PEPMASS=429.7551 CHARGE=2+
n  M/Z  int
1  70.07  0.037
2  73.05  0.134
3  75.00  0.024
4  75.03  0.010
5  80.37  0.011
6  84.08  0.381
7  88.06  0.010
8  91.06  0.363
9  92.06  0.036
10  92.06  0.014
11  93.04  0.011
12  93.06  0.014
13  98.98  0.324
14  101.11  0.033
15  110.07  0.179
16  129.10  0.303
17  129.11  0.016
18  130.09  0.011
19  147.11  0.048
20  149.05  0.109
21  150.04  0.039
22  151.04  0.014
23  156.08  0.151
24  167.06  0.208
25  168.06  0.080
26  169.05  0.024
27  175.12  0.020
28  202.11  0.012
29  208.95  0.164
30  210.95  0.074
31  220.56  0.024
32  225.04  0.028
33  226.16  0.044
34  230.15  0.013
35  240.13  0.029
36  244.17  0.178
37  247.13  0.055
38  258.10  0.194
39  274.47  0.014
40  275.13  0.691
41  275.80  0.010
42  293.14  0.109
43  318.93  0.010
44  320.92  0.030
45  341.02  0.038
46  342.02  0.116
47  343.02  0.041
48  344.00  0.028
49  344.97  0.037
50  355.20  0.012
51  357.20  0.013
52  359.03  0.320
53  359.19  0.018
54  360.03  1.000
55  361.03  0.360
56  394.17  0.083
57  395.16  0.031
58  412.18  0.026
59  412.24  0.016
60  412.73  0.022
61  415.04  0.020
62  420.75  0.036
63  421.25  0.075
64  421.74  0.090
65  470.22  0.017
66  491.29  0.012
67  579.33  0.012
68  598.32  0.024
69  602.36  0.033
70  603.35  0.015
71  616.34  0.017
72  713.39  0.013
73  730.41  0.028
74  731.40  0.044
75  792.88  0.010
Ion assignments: 147.11 [y1 +K], 244.17 [y2 +P], 602.36 [y5 +EKT], 730.41 [y6 +Q], 129.10 [y1-18], 130.09 [y1-17], 226.16 [y2-18], 713.39 [y6-17], 357.20 [y6-17(2+)], 240.13 [b2-17], 598.32 [b5-17], 101.11 [a1], 420.75 [prec-18(2+)], 421.25 [prec-17(2+)], 70.07 [imm P], 84.08 [imm K-17]
What it could be:
1) KQEKTPK: probable, 90%
Mods: none
Elemental formula: C37H67N11O12
Monoisotopic mass: 857.4971 Da
Explained intensity: 19%
Bond coverage: 4 of 6
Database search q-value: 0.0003

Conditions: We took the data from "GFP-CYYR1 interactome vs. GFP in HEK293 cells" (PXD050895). This sample is of Homo sapiens origin. Experimental condition: strain: HEK293; material: cell lysate; extract: GFP-Trap affinity pull-down. The digest was prepared with trypsin. These are HCD spectra acquired on Q Exactive HF-X.